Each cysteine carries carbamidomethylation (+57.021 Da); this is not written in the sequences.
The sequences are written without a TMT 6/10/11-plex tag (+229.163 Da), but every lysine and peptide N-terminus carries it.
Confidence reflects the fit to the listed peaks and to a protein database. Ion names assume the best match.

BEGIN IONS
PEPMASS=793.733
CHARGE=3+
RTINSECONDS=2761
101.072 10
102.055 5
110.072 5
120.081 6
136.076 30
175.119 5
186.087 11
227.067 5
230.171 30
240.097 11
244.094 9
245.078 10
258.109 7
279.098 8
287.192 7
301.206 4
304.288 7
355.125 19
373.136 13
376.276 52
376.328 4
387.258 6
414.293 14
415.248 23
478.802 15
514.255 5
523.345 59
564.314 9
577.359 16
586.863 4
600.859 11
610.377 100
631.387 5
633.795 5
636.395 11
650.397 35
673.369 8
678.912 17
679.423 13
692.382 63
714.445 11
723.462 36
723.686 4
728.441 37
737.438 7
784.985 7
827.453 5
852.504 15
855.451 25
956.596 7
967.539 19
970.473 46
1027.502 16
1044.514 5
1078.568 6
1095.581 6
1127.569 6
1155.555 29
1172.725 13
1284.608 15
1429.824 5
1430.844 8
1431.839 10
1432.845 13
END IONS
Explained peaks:
| m/z | ion |
|---|---|
| 376.276 | y(1)+ |
| 523.345 | y(2)+ |
| 610.377 | y(3)+ |
| 723.462 | y(4)+ |
| 852.504 | y(5)+ |
| 967.539 | y(6)+ |
| 1095.581 | y(7)+ |
| 301.206 | b(1)+ |
| 414.293 | b(2)+ |
| 577.359 | b(3)+ |
| 692.382 | b(4)+ |
| 855.451 | b(5)+ |
| 970.473 | b(6)+ |
| 1027.502 | b(7)+ |
| 1155.555 | b(8)+ |
| 1284.608 | b(9)+ |
| 1078.568 | y(7)-NH3+ |
| 827.453 | a(5)+ |
| 186.087 | internal GQ |
| 227.067 | internal DE-H2O |
| 240.097 | internal QE-H2O |
| 244.094 | internal QD |
| 245.078 | internal DE |
| 258.109 | internal QE |
| 279.098 | internal YD |
| 355.125 | internal EQD-H2O |
| 373.136 | internal EQD |
| 101.072 | immonium Q |
| 102.055 | immonium E |
| 120.081 | immonium F |
| 136.076 | immonium Y |
| 230.171 | cleaved tag |
Best hit: ALYDYDGQEQDELSFK (confident)
Matched intensity: 68% | Backbone bonds with an ion: 15 of 15 | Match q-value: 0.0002 | Observed mass: 2378.177 Da | Order not fixed by the main ion series: none

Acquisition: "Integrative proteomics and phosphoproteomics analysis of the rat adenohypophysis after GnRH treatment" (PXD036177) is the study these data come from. The sample was sourced from Rattus norvegicus. Conditions of this sample: material: adenohypophysis; multiplexed conditions: negative control and GnRH (gonadorelin) treated. Cleavage enzyme: trypsin. The measurements used Q Exactive HF as the mass spectrometer and HCD for fragmentation.